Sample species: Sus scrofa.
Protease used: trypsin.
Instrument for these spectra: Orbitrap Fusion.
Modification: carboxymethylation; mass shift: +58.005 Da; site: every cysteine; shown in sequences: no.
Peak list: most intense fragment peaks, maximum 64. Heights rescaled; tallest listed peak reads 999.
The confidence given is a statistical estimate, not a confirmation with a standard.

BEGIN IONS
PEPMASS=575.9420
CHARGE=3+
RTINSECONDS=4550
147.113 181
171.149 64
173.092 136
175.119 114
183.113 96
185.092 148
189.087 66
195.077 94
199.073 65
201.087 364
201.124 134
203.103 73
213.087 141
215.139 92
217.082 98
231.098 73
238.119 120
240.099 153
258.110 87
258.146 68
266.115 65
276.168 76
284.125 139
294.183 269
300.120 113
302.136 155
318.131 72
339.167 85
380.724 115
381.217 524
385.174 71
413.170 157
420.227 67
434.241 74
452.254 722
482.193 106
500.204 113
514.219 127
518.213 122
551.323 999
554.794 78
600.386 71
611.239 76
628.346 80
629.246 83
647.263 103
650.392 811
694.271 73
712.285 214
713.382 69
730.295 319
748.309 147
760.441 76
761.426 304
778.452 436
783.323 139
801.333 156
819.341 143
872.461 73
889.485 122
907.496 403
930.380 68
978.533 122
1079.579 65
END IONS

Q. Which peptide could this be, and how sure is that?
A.
1) ETAETDTAEQVVASFK | 99%

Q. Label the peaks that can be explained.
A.
y1: 147.113
internal TA: 173.092
internal TD-CO: 189.087
internal TD-H2O: 199.073
internal AE: 201.087
a2: 203.103
b2-H2O: 213.087
internal TD: 217.082
b2: 231.098
internal EQ-H2O: 240.099
internal EQ: 258.110
internal VAS: 258.146
y5^2+: 276.168
b3-H2O: 284.125
y2: 294.183
internal TDT-H2O: 300.120
b3: 302.136
internal TDT: 318.131
y7-H2O^2+: 380.724
y3: 381.217
b4-H2O: 413.170
y4-H2O: 434.241
y4: 452.254
b5-H2O: 514.219
y5: 551.323
b6-H2O: 629.246
b6: 647.263
y6: 650.392
b7-H2O: 730.295
b7: 748.309
y7-H2O: 760.441
y7-NH3: 761.426
y7: 778.452
b8-H2O: 801.333
b8: 819.341
y8-H2O: 889.485
y8: 907.496
b9-H2O: 930.380
y9: 978.533
y10: 1079.579